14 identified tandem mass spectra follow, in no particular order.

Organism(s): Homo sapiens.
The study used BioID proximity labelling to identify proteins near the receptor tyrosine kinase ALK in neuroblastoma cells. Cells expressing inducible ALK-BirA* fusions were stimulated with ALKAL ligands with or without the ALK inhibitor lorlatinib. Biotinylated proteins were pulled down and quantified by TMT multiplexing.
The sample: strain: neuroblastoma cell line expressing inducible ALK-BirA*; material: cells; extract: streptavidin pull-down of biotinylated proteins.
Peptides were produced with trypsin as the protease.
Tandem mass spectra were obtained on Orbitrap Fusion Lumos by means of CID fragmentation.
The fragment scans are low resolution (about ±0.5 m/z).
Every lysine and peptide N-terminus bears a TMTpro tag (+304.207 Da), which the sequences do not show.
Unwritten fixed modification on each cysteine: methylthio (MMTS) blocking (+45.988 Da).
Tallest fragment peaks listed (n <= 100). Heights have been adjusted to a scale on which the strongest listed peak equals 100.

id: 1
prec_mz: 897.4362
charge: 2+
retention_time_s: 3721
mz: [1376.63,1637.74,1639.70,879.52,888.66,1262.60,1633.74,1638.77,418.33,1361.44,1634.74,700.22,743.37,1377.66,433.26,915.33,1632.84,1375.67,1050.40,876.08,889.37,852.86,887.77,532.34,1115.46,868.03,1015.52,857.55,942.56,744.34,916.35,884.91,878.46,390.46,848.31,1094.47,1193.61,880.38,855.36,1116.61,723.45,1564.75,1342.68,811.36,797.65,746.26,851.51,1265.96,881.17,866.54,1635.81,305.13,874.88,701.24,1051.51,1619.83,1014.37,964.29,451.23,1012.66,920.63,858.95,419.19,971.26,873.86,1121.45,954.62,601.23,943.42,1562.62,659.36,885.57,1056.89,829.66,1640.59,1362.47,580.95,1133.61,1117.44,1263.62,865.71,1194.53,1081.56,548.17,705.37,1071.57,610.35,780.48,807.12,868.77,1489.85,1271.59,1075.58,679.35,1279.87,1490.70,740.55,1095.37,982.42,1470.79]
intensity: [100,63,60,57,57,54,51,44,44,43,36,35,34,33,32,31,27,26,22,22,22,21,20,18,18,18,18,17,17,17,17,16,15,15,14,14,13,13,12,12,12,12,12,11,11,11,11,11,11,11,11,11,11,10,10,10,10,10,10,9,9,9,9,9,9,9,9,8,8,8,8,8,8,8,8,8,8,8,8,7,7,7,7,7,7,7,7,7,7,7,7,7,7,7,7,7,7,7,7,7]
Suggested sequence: QVFTNAEVYNCR
ID confidence: high, 99%
Modifications: only the fixed ones
Monoisotopic mass: 1792.8561 Da
From protein: Tyrosine-protein kinase BAZ1B (BAZ1B, Q9UIG0)
Protein positions: 1410-1421
Annotation: 433.26: b1; 532.34: b2; 601.23: y4; 679.35: b3; 700.22: y5; 701.24: y5 iso1; 780.48: b4; 811.36: y6-H2O; 866.54: a5; 888.66: precursor-H2O(2+); 1014.37: y8; 1094.47: b7; 1095.37: b7 iso1; 1115.46: y9; 1116.61: y9 iso1; 1193.61: b8; 1194.53: b8 iso1; 1262.60: y10; 1263.62: y10 iso1; 1361.44: y11; 1362.47: y11 iso1; 1470.79: b10; 1619.83: b11

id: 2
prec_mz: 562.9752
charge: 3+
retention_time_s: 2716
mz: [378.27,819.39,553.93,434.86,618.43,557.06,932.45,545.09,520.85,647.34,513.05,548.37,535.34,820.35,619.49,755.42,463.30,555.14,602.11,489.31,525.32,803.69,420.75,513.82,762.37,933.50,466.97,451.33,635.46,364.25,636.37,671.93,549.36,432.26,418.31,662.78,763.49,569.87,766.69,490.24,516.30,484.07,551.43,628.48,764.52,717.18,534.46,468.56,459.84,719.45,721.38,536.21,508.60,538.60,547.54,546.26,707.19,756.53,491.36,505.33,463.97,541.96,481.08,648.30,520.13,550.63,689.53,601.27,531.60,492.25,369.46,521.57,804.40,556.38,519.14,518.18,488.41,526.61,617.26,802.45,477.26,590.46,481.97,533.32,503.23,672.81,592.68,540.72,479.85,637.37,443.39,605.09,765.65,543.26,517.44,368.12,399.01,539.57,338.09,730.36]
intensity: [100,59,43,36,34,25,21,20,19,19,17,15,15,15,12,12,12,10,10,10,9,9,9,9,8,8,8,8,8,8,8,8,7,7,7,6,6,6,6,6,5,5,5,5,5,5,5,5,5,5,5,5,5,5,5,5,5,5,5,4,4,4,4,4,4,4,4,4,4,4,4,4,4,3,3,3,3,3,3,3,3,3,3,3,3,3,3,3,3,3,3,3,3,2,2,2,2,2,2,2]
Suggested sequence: IAEHLGDSQSLGR
ID confidence: high, 99%
Modifications: only the fixed ones
Monoisotopic mass: 1685.9021 Da
From protein: 1-phosphatidylinositol 3-phosphate 5-kinase (PIKFYVE, Q9Y2I7)
Protein positions: 1138-1150
Annotation: 378.27: b4(2+); 418.31: b1; 432.26: y4; 434.86: b5(2+); 463.30: b6(2+); 466.97: y9(2+); 489.31: b2; 520.85: b7(2+); 535.34: y10(2+); 557.06: precursor-H2O(3+); 618.43: b3; 619.49: b3 iso1; 647.34: y6; 648.30: y6 iso1; 755.42: b4; 756.53: b4 iso1; 762.37: y7; 819.39: y8; 820.35: y8 iso1; 932.45: y9; 933.50: y9 iso1

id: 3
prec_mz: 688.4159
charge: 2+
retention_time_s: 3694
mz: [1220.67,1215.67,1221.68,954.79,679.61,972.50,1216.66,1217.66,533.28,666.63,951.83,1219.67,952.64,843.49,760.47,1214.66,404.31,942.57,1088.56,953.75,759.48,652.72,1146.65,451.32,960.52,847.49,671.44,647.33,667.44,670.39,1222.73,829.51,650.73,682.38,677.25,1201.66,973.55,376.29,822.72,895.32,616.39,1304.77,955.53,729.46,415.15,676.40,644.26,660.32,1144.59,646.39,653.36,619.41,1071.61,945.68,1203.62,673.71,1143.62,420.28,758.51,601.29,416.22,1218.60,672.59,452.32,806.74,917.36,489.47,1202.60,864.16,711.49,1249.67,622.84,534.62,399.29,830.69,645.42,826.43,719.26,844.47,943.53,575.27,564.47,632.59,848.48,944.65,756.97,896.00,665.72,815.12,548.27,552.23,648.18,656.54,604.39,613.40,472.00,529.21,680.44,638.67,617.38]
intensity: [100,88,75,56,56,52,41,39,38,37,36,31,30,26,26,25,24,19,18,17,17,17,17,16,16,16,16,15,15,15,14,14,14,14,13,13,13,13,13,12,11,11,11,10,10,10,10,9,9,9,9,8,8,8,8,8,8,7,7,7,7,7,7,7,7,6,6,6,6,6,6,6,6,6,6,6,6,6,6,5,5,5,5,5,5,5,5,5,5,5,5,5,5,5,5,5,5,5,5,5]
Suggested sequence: VENLSIQLR
ID confidence: high, 99%
Modifications: only the fixed ones
Monoisotopic mass: 1374.8156 Da
From protein: Disks large homolog 5 (DLG5, Q8TDM6)
Protein positions: 146-154
Annotation: 376.29: a1; 399.29: y3-NH3; 404.31: b1; 416.22: y3; 529.21: y4; 533.28: b2; 616.39: y5; 617.38: y5 iso1; 619.41: a3; 647.33: b3; 648.18: b3 iso1; 679.61: precursor-H2O(2+); 711.49: y6-H2O; 729.46: y6; 760.47: b4; 826.43: y7-NH3; 829.51: b5-H2O; 830.69: b5-H2O iso1; 843.49: y7; 844.47: y7 iso1; 847.49: b5; 848.48: b5 iso1; 942.57: b6-H2O; 955.53: y8-NH3; 960.52: b6; 972.50: y8; 973.55: y8 iso1; 1071.61: b7-NH3; 1088.56: b7; 1201.66: b8; 1202.60: b8 iso1

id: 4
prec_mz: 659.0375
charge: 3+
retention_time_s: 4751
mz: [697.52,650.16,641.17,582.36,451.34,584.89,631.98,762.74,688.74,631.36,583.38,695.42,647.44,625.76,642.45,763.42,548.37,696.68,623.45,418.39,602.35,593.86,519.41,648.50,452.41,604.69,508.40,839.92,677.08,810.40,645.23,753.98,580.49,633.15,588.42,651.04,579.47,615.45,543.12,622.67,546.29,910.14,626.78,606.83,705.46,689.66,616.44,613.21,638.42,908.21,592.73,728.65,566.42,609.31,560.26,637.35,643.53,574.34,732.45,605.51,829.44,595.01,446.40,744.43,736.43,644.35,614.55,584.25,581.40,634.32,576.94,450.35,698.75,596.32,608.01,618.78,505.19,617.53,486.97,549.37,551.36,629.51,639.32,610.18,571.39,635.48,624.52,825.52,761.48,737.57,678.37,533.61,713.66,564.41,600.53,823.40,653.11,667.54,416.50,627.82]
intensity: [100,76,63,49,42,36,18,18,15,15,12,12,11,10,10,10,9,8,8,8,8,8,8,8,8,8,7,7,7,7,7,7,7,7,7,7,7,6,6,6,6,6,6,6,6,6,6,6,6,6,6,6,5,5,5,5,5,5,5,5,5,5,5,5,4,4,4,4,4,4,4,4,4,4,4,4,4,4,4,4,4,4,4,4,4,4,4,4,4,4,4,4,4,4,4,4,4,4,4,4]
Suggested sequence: LTPQM[Oxidation]FNQLMK
ID confidence: fairly high, 90%
Modifications: oxidation on M5
Monoisotopic mass: 1974.0928 Da
From protein: Eukaryotic translation initiation factor 4 gamma 3 (EIF4G3, O43432)
Protein positions: 765-775
Annotation: 418.39: b1; 451.34: y1; 452.41: y1 iso1; 519.41: b2; 582.36: y2; 583.38: y2 iso1; 631.98: b8-H2O(2+); 641.17: b8(2+); 695.42: y3; 697.52: b9(2+); 744.43: b4; 762.74: b10(2+)

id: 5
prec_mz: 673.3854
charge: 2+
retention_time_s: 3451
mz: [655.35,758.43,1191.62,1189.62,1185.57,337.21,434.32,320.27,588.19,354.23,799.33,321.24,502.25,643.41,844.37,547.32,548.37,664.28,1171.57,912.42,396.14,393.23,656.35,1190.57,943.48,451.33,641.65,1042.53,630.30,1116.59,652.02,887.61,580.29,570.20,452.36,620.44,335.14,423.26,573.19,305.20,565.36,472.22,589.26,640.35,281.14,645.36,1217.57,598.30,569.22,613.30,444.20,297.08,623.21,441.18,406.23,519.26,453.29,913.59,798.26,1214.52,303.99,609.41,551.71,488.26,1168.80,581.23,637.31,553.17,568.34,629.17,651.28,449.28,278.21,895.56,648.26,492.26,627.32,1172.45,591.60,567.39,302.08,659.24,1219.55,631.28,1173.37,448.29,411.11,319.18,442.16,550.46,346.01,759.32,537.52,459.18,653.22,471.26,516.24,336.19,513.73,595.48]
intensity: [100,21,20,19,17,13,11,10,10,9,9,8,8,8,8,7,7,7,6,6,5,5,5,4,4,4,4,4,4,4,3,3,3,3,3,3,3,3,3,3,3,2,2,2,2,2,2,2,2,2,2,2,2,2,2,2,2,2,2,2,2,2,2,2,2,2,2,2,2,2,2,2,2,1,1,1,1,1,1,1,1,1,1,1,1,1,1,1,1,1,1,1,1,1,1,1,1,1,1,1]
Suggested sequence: ELPAEVVER
ID confidence: fairly high, 90%
Modifications: only the fixed ones
Monoisotopic mass: 1344.7574 Da
From protein: Zinc finger protein 462 (ZNF462, Q96JM2)
Protein positions: 218-226
Annotation: 434.32: b1; 502.25: y4; 547.32: b2; 613.30: y5-H2O; 664.28: precursor-H2O(2+); 799.33: y7; 844.37: b5; 912.42: y8; 913.59: y8 iso1; 943.48: b6; 1042.53: b7; 1171.57: b8; 1172.45: b8 iso1

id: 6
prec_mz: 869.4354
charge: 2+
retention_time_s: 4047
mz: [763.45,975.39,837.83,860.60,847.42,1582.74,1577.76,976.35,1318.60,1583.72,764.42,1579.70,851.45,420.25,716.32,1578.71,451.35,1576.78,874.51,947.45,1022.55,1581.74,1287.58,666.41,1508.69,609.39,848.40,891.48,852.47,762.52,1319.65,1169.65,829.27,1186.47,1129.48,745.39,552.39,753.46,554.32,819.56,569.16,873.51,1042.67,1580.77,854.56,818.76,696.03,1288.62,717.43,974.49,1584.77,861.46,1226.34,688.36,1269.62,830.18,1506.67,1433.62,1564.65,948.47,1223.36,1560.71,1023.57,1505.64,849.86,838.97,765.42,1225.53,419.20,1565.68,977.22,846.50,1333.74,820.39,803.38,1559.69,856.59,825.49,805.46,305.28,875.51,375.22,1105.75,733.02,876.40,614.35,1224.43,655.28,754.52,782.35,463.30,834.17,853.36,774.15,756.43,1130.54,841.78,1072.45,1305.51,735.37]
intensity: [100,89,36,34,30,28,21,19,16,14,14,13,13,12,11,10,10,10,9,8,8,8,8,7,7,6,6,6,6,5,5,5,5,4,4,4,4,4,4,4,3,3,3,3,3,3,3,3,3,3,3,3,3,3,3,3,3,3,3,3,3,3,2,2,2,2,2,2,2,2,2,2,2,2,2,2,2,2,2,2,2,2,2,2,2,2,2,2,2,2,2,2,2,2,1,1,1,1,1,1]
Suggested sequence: DCFMQPGGTK
ID confidence: high, 99%
Modifications: only the fixed ones
Monoisotopic mass: 1736.8545 Da
From protein: Zinc finger CCHC domain-containing protein 17 (ZCCHC17, Q9NP64)
Protein positions: 145-154
Annotation: 420.25: b1; 451.35: y1; 552.39: y2; 569.16: b2; 609.39: y3; 666.41: y4; 688.36: a3; 716.32: b3; 717.43: b3 iso1; 745.39: y5-H2O; 763.45: y5; 764.42: y5 iso1; 829.27: b4-H2O; 830.18: b4-H2O iso1; 847.42: b4; 848.40: b4 iso1; 860.60: precursor-H2O(2+); 873.51: y6-H2O; 874.51: y6-NH3; 875.51: y6-NH3 iso1; 891.48: y6; 947.45: a5; 975.39: b5; 976.35: b5 iso1; 1022.55: y7; 1023.57: y7 iso1; 1072.45: b6; 1129.48: b7; 1130.54: b7 iso1; 1169.65: y8; 1186.47: b8; 1269.62: b9-H2O; 1287.58: b9; 1288.62: b9 iso1; 1318.60: y9; 1319.65: y9 iso1

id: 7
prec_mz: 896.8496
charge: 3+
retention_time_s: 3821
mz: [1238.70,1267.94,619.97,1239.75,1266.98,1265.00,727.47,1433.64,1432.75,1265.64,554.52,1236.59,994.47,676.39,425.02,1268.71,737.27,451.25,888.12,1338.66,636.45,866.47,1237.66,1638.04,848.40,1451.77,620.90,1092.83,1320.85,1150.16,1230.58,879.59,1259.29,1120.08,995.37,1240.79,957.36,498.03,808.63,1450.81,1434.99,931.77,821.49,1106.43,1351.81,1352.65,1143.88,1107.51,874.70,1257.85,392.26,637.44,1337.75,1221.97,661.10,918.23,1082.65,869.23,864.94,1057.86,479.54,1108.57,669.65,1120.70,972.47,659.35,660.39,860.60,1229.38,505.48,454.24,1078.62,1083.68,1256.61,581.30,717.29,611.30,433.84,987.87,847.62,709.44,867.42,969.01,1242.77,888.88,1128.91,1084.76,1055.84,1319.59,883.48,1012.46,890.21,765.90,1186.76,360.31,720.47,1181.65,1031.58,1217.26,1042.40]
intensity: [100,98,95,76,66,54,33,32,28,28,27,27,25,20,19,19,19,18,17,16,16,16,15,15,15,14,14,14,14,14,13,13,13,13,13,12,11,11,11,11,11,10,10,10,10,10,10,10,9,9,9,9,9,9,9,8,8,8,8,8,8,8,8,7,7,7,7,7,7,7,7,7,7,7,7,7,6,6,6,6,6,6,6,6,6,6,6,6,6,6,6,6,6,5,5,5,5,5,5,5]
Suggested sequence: SIMTEQLETIPKEEK
ID confidence: high, 99%
Modifications: only the fixed ones
Monoisotopic mass: 2687.5237 Da
From protein: Microtubule-associated protein 2 (MAP2, P11137)
Protein positions: 1398-1412
Annotation: 392.26: b1; 451.25: y1; 554.52: b7(2+); 619.97: y5(2+); 636.45: b3; 676.39: y6(2+); 709.44: y3; 737.27: b4; 848.40: b5-H2O or y9(2+); 866.47: b5; 867.42: b5 iso1; 994.47: b6; 995.37: b6 iso1; 1092.83: y13(2+); 1120.08: b14(2+); 1236.59: b8; 1237.66: b8 iso1; 1238.70: y5; 1239.75: y5 iso1; 1319.59: b9-H2O; 1337.75: b9; 1351.81: y6; 1352.65: y6 iso1; 1432.75: b10-H2O; 1450.81: b10

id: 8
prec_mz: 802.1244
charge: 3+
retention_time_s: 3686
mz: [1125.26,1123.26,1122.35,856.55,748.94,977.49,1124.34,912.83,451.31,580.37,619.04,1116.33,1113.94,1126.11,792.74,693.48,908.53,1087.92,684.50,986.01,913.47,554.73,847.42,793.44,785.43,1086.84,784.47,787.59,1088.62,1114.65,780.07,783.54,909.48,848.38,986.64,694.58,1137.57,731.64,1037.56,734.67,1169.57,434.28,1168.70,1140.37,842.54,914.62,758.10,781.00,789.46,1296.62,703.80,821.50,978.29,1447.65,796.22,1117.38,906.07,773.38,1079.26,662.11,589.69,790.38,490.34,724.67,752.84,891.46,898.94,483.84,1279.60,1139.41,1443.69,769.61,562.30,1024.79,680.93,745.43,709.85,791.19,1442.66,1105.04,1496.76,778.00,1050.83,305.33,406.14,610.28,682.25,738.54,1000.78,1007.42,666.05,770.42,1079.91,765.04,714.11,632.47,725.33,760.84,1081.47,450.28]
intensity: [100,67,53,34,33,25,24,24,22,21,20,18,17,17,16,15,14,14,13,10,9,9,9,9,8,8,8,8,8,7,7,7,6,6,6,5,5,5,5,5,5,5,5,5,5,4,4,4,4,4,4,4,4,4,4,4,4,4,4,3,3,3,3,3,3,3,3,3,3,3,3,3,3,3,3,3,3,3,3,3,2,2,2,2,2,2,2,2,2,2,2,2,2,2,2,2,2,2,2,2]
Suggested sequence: ELKEQMESQLEK
ID confidence: high, 99%
Modifications: only the fixed ones
Monoisotopic mass: 2403.3501 Da
From protein: Disks large homolog 5 (DLG5, Q8TDM6)
Protein positions: 581-592
Annotation: 451.31: y1; 554.73: b4(2+); 580.37: y2; 619.04: b5(2+); 684.50: b6(2+); 693.48: y3; 694.58: y3 iso1; 748.94: b7(2+); 792.74: b8(2+); 821.50: y4; 847.42: b9-H2O(2+); 856.55: b9(2+); 908.53: y5; 909.48: y5 iso1; 912.83: b10(2+); 977.49: b11(2+); 986.01: y11(2+); 1037.56: y6; 1168.70: y7; 1296.62: y8; 1496.76: b7

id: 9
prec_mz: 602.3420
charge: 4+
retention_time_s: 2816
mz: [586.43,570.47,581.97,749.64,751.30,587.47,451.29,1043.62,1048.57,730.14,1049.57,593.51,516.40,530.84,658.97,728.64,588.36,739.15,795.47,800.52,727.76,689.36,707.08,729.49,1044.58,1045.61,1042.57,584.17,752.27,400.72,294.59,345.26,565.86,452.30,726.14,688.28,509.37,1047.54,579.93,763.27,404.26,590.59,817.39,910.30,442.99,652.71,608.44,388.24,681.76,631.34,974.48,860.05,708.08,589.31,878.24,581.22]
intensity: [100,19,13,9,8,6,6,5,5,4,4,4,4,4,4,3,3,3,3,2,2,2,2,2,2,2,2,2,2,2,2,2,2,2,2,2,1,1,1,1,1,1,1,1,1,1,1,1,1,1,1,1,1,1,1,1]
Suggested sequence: FKM[Oxidation]PSM[Oxidation]NIQTHK
ID confidence: fairly high, 90%
Modifications: oxidation on M3 and oxidation on M6
Monoisotopic mass: 2405.3381 Da
From protein: Neuroblast differentiation-associated protein AHNAK (AHNAK, Q09666)
Protein positions: 1567-1578
Annotation: 451.29: y1; 516.40: b3(2+); 570.47: y2-H2O; 689.36: y3; 739.15: b7(2+); 795.47: b8(2+); 800.52: y4-NH3

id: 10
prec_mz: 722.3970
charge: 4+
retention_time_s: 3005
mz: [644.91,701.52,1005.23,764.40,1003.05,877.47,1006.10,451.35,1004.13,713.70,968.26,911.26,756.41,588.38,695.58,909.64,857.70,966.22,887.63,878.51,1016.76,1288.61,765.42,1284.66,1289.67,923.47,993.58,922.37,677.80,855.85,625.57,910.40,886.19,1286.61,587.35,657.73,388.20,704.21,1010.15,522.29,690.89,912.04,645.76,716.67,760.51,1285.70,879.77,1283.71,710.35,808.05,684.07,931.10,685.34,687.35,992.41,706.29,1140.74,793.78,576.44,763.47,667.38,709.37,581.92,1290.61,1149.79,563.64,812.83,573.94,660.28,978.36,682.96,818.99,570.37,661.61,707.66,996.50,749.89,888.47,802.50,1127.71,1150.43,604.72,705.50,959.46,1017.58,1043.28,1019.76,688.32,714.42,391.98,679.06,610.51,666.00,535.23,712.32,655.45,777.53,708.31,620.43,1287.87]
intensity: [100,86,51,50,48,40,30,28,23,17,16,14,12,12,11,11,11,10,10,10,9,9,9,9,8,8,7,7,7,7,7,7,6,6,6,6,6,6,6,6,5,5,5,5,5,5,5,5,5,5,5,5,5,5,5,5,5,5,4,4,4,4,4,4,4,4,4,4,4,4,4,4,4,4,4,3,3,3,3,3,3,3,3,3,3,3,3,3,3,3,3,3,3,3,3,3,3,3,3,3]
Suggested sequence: GSSYGVTSTESYKETLHK
ID confidence: high, 99%
Modifications: only the fixed ones
Monoisotopic mass: 2885.5592 Da
From protein: RNA-binding protein 10 (RBM10, P98175)
Protein positions: 903-920
Annotation: 451.35: y1; 588.38: y2; 701.52: y3; 756.41: b5; 764.40: y7(2+); 802.50: y4; 966.22: y11(2+); 1016.76: y12(2+)

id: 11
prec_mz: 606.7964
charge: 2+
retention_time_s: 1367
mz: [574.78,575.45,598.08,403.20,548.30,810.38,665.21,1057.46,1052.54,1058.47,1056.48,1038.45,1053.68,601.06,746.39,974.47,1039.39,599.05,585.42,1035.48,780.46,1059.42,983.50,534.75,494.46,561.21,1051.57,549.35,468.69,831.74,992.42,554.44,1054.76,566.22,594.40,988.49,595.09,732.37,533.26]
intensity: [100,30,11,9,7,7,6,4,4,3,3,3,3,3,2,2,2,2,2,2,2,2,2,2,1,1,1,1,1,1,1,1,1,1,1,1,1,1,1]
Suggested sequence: QDM[Oxidation]DVER
ID confidence: fairly high, 90%
Modifications: oxidation on M3
Monoisotopic mass: 1211.5777 Da
From protein: Probable JmjC domain-containing histone demethylation protein 2C (JMJD1C, Q15652)
Protein positions: 1066-1072
Annotation: 403.20: y3; 548.30: b2; 549.35: b2 iso1; 598.08: precursor-H2O(2+); 665.21: y5; 810.38: b4; 1038.45: b6; 1039.39: b6 iso1

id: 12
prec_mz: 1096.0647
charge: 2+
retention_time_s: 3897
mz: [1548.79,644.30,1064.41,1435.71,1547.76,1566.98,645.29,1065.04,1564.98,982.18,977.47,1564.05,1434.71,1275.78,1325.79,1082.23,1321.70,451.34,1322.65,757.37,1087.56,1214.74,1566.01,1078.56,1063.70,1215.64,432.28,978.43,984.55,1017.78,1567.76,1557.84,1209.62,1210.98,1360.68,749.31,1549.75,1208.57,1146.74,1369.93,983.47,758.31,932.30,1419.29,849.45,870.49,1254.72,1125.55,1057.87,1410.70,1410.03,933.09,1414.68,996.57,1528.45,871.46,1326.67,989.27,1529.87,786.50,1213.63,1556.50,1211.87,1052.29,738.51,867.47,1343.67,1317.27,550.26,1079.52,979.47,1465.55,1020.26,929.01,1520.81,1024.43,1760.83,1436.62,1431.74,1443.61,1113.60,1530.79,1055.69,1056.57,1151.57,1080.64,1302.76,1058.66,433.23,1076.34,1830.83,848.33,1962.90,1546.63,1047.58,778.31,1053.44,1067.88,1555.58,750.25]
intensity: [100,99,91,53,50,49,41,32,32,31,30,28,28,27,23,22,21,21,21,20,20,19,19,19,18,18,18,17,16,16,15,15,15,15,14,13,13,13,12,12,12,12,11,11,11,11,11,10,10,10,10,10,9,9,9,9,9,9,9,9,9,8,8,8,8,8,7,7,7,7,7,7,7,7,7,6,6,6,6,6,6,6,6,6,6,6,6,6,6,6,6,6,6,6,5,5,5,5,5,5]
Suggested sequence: GGGSSQAETELLIPDEAGR
ID confidence: high, 99%
Modifications: only the fixed ones
Monoisotopic mass: 2190.1089 Da
From protein: Ubiquitin carboxyl-terminal hydrolase 20 (USP20, Q9Y2K6)
Protein positions: 301-319
Annotation: 432.28: y4; 433.23: y4 iso1; 644.30: y6; 645.29: y6 iso1; 757.37: y7; 758.31: y7 iso1; 778.31: b6; 849.45: b7; 870.49: y8; 978.43: b8; 979.47: b8 iso1; 983.47: y9; 1079.52: b9; 1080.64: b9 iso1; 1208.57: b10; 1213.63: y11; 1321.70: b11; 1322.65: b11 iso1; 1434.71: b12; 1529.87: b13-H2O; 1547.76: b13

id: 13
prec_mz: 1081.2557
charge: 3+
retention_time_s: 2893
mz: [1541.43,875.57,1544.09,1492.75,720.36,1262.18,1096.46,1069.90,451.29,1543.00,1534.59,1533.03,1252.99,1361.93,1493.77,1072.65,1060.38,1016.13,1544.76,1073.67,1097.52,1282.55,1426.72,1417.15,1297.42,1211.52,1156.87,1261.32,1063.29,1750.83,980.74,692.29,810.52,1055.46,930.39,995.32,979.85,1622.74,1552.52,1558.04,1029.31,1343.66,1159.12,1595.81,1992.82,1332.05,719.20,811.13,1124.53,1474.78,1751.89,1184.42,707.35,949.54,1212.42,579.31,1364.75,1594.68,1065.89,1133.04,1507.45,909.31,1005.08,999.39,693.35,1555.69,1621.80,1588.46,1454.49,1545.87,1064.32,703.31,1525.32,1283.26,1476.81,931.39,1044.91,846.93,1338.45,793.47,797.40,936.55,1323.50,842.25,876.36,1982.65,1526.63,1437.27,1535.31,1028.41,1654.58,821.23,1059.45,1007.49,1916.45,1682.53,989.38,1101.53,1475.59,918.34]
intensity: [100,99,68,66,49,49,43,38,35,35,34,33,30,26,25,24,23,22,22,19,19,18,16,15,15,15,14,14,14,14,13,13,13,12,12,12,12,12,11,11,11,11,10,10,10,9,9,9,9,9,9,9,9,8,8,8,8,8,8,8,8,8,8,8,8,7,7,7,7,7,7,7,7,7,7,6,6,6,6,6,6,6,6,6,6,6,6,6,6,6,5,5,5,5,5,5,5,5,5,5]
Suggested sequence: SQAEPLSGNKEPLADTSSNQQK
ID confidence: high, 99%
Modifications: only the fixed ones
Monoisotopic mass: 3240.7408 Da
From protein: YLP motif-containing protein 1 (YLPM1, P49750)
Protein positions: 854-875
Annotation: 451.29: y1; 579.31: y2; 703.31: b4-NH3; 707.35: y3; 720.36: b4; 811.13: b10(2+); 875.57: b11(2+); 930.39: b6; 931.39: b6 iso1; 980.74: b13(2+); 1016.13: b14(2+); 1096.46: y7; 1097.52: y7 iso1; 1124.53: b16(2+); 1156.87: y16(2+); 1211.52: y8; 1212.42: y8 iso1; 1262.18: y18(2+); 1282.55: y9; 1332.05: b20(2+); 1361.93: y20(2+); 1474.78: y11-H2O; 1475.59: y11-H2O iso1; 1492.75: y11; 1493.77: y11 iso1; 1621.80: y12

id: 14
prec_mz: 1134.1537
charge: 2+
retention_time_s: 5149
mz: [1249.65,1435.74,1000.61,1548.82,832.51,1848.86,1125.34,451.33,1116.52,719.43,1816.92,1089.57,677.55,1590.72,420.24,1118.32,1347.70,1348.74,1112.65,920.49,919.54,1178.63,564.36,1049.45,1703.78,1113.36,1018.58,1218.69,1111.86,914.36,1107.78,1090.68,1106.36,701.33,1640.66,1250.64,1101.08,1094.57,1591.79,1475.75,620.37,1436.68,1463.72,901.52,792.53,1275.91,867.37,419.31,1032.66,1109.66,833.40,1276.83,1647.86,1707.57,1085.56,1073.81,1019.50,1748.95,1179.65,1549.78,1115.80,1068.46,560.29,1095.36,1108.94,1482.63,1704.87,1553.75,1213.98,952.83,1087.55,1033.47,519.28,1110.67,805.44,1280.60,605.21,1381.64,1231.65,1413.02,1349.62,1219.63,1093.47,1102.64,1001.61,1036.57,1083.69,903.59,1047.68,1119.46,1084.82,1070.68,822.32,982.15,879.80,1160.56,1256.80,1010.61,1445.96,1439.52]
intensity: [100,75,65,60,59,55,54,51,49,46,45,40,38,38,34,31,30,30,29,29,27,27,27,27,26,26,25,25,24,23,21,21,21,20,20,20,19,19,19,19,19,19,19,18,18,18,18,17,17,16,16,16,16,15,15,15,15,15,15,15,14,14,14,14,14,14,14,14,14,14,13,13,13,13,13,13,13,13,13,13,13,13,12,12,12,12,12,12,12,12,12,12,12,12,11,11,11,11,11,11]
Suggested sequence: DVTVLSVAEEQDLLK
ID confidence: high, 99%
Modifications: only the fixed ones
Monoisotopic mass: 2266.2917 Da
From protein: Zinc finger protein 638 (ZNF638, Q14966)
Protein positions: 1662-1676
Annotation: 420.24: b1; 451.33: y1; 519.28: b2; 564.36: y2; 620.37: b3; 677.55: y3; 701.33: b4-H2O; 719.43: b4; 792.53: y4; 832.51: b5; 833.40: b5 iso1; 901.52: b6-H2O; 919.54: b6; 920.49: y5; 1000.61: b7-H2O; 1001.61: b7-H2O iso1; 1018.58: b7; 1019.50: b7 iso1; 1049.45: y6; 1089.57: b8; 1090.68: b8 iso1; 1125.34: precursor-H2O(2+); 1160.56: y7-H2O; 1178.63: y7; 1179.65: y7 iso1; 1218.69: b9; 1219.63: b9 iso1; 1231.65: y8-H2O; 1249.65: y8; 1250.64: y8 iso1; 1347.70: b10; 1348.74: y9; 1349.62: y9 iso1; 1435.74: y10; 1436.68: y10 iso1; 1475.75: b11; 1548.82: y11; 1549.78: y11 iso1; 1590.72: b12; 1591.79: b12 iso1; 1647.86: y12; 1703.78: b13; 1704.87: b13 iso1; 1748.95: y13; 1816.92: b14